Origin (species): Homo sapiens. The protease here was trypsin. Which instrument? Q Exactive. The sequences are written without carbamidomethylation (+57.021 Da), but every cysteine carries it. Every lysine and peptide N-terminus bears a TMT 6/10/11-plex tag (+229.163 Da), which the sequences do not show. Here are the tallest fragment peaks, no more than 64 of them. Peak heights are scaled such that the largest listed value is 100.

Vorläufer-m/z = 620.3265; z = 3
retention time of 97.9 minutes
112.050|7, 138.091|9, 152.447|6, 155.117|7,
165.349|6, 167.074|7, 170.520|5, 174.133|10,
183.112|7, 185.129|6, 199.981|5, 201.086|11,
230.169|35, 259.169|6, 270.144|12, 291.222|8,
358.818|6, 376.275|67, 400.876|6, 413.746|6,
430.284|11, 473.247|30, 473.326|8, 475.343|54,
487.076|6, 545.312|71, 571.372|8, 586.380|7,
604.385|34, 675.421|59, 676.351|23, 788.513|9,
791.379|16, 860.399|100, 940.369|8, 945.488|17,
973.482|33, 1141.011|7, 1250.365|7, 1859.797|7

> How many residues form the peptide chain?
Residue count: 12.

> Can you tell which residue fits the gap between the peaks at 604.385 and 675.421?
Delta = 71.036; match: alanine (A) (residue mass 71.037).

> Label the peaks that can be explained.
y_1 +K (376.275), y_2 +V (475.343), y_3 +E (604.385), y_4 +A (675.421), y_5 +I (788.513), b_2 +SL (430.284), b_3 +D (545.312), b_4 +M (676.351), b_5 +D (791.379), y_3-H2O (586.380), b_6-H3PO4 (860.399), b_6-H2O (940.369), b_7-H3PO4 (973.482), int(IA) (185.129), int(AE) (201.086), whole tag (230.169)

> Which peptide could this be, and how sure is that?
SLDMDS(+79.97)IIAEVK - 99%

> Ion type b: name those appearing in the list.
b2, b3, b4 and b5.